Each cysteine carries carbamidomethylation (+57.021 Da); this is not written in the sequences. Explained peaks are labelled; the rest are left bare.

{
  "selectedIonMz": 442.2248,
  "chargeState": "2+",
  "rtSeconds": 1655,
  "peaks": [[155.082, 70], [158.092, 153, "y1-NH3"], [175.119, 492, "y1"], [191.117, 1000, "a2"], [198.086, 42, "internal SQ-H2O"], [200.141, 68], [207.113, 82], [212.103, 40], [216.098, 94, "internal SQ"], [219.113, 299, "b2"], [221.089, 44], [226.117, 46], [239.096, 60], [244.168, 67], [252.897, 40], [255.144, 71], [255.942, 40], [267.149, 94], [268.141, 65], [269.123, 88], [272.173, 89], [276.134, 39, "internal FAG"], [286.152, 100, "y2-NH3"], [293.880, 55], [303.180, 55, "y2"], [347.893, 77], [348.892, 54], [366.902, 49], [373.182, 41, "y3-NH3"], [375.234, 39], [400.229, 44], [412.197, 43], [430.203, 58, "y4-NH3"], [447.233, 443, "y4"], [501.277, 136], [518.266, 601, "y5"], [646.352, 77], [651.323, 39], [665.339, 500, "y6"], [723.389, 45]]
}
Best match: AFFAGSQR (0.99)
Modified residues: none; Formula: C40H58N12O11; Precursor error: +0.3 ppm; Share of listed intensity explained: 71%; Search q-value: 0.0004; Source protein: Neutral alpha-glucosidase AB (GANAB, Q14697); Residues: 603-610; Organism: Homo sapiens; Stretches of unproven order: A1-F2, G5-S6

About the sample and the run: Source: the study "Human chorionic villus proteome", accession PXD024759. Sample: Homo sapiens. Conditions of this sample: material: chorionic villus. Enzyme: trypsin. Mass spectrometer: Q Exactive.